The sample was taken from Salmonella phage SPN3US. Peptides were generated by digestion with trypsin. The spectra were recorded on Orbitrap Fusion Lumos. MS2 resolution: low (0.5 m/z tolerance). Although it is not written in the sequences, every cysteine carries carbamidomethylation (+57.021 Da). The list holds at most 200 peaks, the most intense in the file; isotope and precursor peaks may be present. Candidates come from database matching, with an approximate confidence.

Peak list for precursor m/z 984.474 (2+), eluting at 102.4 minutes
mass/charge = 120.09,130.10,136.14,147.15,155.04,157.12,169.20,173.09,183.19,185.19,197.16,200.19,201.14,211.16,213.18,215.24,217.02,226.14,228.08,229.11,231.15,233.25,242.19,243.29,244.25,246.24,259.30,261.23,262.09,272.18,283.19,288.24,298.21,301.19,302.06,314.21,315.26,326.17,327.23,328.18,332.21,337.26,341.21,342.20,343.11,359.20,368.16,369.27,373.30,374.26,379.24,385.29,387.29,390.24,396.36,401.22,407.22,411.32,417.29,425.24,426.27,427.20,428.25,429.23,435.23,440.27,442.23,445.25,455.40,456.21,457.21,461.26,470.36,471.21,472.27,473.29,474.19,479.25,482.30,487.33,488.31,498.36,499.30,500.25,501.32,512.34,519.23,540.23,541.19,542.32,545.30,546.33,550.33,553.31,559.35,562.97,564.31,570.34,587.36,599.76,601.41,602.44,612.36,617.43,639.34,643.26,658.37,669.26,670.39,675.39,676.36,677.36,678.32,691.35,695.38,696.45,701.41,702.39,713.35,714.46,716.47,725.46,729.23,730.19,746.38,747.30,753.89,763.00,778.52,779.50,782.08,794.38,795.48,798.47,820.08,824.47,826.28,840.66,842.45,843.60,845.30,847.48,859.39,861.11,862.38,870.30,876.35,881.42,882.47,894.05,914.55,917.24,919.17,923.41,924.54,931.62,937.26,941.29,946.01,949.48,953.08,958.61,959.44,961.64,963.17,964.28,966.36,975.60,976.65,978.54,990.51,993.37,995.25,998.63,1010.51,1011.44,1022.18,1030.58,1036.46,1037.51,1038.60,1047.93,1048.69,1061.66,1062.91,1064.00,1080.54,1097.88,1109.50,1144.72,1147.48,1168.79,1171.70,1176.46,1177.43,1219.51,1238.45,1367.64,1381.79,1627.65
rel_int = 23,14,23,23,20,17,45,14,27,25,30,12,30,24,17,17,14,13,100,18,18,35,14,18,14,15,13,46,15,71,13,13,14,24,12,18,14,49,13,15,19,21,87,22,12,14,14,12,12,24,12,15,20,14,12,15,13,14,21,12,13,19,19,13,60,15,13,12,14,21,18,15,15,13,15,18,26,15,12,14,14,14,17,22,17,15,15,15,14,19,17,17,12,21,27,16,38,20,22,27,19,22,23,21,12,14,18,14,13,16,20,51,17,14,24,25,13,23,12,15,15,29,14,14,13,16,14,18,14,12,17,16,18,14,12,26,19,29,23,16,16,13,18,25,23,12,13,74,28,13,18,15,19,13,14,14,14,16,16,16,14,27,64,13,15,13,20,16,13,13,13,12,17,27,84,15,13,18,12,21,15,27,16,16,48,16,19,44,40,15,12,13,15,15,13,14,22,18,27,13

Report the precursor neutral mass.
Neutral mass: 1966.933 Da; formula: (m/z − 1.00728) × 2.

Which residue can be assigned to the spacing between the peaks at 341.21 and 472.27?
The residue matching the gap of 131.06 is methionine (M), residue mass 131.04.

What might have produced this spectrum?
INLMEEEVEGFLEYPR
Confidence in the match: 0.99
Alternatives: -

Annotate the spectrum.
* 272.18 = y2+
* 435.23 = y3+
* 564.31 = y4+
* 677.36 = y5+
* 824.47 = y6+
* 881.42 = y7+
* 1010.51 = y8+
* 1109.50 = y9+
* 1367.64 = y11+
* 1627.65 = y13+
* 228.08 = b2+
* 341.21 = b3+
* 472.27 = b4+
* 859.39 = b7+
* 157.12 = y1-H2O+
* 211.16 = b2-NH3+
* 713.35 = b6-NH3+
* 842.45 = b7-NH3+
* 200.19 = a2+
* 702.39 = a6+
* 975.60 = precursor-H2O++
* 120.09 = imm(F)
* 136.14 = imm(Y)
* 678.32 = y5+ 13C
* 843.60 = b7-NH3+ 13C
* 882.47 = y7+ 13C
* 1011.44 = y8+ 13C

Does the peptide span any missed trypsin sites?
Missed sites: 0.

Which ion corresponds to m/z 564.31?
Identity of m/z 564.31: y4+ - the last 4 residues (EYPR), charge 1+.